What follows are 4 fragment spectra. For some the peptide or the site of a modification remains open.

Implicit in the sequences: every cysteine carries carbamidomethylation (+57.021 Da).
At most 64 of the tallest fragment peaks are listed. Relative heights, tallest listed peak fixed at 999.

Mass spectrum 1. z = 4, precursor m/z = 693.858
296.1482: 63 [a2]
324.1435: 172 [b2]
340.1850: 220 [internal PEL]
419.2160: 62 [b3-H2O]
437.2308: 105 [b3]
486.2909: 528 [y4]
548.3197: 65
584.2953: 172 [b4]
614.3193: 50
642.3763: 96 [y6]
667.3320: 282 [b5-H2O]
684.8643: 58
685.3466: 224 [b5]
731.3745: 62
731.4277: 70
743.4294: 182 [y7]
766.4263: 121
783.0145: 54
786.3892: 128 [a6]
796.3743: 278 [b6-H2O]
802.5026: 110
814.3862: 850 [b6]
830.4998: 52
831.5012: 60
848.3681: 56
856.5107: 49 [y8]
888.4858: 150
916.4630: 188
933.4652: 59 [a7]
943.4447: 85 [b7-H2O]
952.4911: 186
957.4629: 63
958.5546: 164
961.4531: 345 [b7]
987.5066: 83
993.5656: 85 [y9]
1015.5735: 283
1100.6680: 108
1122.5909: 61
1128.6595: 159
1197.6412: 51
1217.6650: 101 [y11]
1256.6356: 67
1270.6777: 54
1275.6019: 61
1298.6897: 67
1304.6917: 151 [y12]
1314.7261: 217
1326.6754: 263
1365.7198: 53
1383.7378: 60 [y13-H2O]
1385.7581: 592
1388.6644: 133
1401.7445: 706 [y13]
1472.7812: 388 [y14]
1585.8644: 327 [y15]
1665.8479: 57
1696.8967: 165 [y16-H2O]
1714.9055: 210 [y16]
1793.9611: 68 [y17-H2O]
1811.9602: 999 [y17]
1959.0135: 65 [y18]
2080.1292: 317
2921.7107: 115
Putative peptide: HWLFTEFPELAPSHSHLTGVPLEK 0.99

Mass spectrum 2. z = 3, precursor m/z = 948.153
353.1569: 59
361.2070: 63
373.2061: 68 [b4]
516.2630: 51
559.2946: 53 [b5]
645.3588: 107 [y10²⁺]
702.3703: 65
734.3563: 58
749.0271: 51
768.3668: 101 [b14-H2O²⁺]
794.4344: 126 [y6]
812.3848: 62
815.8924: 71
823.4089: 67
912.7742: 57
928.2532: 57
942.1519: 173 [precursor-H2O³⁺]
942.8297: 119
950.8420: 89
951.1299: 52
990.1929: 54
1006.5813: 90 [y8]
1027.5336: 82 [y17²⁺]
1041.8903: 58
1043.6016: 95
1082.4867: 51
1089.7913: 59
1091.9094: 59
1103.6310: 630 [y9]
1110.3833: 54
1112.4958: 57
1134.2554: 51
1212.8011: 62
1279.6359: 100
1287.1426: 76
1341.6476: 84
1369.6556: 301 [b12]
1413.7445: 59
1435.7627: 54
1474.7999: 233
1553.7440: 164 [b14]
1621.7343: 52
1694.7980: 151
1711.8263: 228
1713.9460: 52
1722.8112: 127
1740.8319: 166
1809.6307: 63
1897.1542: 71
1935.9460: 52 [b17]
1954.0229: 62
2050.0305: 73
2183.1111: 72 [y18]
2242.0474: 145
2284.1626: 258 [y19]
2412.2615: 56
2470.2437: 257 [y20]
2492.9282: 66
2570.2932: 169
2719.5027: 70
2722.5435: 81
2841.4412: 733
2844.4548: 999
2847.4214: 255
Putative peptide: TGITWTEVLHCAPSWPVLEELYLK 0.90

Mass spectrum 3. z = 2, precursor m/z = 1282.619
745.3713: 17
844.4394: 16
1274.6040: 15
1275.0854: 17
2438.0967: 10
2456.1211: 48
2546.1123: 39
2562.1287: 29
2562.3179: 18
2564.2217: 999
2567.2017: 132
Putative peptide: NLQHHDYNTYTFLDLNLDLSK 0.60

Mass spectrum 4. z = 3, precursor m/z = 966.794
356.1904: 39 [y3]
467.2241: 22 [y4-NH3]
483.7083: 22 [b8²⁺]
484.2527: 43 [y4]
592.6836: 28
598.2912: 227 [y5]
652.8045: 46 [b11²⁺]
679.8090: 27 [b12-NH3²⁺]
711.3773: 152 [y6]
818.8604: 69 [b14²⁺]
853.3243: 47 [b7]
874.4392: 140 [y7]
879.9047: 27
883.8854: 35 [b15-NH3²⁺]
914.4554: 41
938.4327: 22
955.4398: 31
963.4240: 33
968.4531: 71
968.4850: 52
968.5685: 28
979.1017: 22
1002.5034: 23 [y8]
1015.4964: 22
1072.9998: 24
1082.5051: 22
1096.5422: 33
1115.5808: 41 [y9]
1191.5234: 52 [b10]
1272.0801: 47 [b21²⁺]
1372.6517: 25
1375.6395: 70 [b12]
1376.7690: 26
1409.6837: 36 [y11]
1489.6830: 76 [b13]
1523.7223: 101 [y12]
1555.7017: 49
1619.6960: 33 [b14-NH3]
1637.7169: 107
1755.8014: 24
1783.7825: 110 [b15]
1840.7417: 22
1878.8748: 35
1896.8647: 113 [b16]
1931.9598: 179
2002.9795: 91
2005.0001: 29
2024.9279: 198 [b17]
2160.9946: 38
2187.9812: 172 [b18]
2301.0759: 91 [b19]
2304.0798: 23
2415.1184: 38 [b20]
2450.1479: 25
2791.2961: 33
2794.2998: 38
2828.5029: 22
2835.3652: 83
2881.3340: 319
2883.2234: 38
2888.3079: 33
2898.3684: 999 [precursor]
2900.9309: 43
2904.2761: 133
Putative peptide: M[+15.9949]HPNNENLPQLANM[+15.9949]FLQYLNQSLH 0.99

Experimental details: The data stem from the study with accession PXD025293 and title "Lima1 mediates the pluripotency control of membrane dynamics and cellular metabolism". The specimen is from Mus musculus. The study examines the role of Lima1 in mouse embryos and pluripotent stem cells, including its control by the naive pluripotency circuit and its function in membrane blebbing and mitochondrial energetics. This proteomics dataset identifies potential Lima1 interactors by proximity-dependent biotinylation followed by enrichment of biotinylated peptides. Protease used: trypsin. Instrument: timsTOF Pro. Fragments with a clear isotope pattern were recalculated as singly charged ions.